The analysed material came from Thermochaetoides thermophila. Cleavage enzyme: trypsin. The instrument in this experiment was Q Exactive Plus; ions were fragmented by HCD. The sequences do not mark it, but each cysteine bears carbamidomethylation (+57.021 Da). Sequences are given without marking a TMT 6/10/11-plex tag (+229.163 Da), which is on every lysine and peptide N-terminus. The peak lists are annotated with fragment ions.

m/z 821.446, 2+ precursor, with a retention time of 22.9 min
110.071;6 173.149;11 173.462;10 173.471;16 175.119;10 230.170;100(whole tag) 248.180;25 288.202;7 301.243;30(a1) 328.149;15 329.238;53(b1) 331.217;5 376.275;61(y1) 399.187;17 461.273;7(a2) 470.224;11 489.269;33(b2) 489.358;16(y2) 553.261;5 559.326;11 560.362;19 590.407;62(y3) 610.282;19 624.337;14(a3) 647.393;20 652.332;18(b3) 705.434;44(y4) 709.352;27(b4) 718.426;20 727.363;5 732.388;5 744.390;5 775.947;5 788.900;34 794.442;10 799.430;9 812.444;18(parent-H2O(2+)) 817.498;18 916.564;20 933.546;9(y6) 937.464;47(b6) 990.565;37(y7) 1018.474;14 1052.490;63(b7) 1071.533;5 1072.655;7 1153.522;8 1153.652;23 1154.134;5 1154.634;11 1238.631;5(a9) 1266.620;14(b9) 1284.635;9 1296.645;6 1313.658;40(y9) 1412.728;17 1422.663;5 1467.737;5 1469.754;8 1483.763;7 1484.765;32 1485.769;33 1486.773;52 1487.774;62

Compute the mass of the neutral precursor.
1640.877 Da, found by subtracting 1.00728 from the m/z and multiplying the difference by 2.

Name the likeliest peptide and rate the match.
VCYGIDDTLK [high, 99%]